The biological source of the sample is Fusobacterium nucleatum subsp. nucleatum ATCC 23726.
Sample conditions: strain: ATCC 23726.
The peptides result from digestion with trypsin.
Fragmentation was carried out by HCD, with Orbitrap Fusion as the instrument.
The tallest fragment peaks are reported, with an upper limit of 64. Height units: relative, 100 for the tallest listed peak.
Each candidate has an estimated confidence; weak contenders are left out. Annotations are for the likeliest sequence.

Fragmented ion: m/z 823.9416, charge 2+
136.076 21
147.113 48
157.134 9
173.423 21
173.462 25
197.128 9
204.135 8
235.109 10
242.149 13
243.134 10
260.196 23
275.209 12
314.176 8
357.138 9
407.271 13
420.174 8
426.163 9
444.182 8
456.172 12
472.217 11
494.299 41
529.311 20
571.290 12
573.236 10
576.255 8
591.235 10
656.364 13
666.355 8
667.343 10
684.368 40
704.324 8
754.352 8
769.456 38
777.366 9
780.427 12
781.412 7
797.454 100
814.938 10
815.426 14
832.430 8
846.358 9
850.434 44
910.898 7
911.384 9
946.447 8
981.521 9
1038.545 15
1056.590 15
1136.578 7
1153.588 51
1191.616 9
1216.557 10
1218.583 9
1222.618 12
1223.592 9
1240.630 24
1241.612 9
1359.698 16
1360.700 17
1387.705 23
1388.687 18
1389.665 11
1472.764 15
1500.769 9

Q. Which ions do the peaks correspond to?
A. y1 (147.113); y2 (260.196); y3 (407.271); y4 (494.299); y6 (666.355); y8 (850.434); b4 (472.217); b5 (571.290); b6 (684.368); b7 (797.454); b9 (981.521); b10 (1038.545); b11 (1153.588); b12 (1240.630); b13 (1387.705); b14 (1500.769); y8-H2O (832.430); y14-H2O (1472.764); b6-NH3 (667.343); b7-NH3 (780.427); b11-NH3 (1136.578); b12-H2O (1222.618); b12-NH3 (1223.592); a7 (769.456); a13 (1359.698); prec-H2O++ (814.938); prec-NH3++ (815.426); int(SF) (235.109); a13 iso1 (1360.700)

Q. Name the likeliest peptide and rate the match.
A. RGEEVIIPSGN(deam)SFIK
Conf.: near certain

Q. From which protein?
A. Trk system potassium uptake protein TrkA (trkA, D5RB08), residues 186 to 200.

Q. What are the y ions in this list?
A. y1, y2, y3, y4, y6 and y8.